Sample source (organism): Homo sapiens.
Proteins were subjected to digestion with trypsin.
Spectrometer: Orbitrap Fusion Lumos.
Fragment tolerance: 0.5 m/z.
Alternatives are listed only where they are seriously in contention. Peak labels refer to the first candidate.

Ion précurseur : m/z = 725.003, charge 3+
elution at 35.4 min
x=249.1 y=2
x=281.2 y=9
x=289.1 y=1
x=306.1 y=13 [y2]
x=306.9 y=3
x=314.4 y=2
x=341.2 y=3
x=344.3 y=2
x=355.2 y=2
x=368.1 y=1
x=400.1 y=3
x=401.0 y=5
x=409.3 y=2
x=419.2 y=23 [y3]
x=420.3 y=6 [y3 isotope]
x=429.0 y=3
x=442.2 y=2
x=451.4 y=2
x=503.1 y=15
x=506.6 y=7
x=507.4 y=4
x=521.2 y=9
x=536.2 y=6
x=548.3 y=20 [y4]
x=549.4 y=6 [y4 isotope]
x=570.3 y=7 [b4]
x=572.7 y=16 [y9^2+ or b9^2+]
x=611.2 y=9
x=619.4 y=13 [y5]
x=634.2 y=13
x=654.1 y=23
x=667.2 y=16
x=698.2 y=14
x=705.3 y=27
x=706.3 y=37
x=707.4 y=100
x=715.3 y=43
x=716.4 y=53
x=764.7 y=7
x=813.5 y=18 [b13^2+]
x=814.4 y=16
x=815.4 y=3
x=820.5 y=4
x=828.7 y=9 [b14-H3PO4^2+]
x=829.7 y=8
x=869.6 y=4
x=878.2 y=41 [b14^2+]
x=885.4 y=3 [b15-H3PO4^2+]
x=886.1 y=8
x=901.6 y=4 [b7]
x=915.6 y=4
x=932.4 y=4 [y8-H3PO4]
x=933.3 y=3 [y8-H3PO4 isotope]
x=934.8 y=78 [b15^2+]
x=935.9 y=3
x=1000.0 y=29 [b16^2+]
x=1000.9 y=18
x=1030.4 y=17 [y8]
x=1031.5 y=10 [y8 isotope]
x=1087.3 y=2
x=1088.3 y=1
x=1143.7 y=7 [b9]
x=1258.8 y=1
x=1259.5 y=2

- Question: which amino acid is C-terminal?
  Arginine [R].

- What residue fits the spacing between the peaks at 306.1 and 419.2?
  The residue mass of leucine or isoleucine (L/I) is 113.1, which matches the gap of 113.1.

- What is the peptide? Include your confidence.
  (tmt)-GIGLDESELDS(ph)EAELMR
How sure: 99%
Other candidates: n/a

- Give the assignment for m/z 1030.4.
  Identity of m/z 1030.4: y8 - the last 8 residues (DSEAELMR), charge 1+.

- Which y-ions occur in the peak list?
  y2, y3, y4, y5 and y8.